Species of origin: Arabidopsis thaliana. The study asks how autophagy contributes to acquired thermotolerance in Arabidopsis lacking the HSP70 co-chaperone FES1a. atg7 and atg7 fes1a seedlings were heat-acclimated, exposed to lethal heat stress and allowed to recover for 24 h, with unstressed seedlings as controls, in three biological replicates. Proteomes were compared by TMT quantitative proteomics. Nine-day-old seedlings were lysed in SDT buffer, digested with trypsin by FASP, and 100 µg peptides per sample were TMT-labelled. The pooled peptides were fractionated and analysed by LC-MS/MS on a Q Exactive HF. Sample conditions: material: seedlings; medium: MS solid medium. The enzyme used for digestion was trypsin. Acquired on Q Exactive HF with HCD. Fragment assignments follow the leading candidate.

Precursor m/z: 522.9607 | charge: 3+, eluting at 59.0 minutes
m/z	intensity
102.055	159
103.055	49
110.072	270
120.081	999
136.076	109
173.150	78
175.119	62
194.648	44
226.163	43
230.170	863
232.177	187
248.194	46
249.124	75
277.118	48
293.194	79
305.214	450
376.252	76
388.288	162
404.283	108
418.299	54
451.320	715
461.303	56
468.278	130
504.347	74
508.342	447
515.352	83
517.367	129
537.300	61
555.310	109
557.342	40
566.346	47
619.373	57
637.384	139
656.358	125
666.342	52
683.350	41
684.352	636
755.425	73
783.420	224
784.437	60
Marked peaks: 451.320 y1 +K(+304.21), 226.163 y1++, 508.342 y2 +G, 637.384 y3 +E, 468.278 b1 +(+304.21)-Y, 555.310 b2 +S, 684.352 b3 +E, 783.420 b4 +V, 619.373 y3-H2O, 537.300 b2-H2O, 666.342 b3-H2O, 656.358 a3, 755.425 a4, 249.124 int FE-CO, 277.118 int FE, 102.055 imm E, 120.081 imm F, 136.076 imm Y, 305.214 whole tag
Possible identities:
1. (+304.21)-YSEVFEGK(+304.21), probability 0.99
Molecular formula: C60[13C]14H113N11[15N]4O21
Calculated mass: 1565.8587 Da
Intensity explained: 64%
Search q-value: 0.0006
Observed mass: 1565.860 Da
Stretches of unproven order: none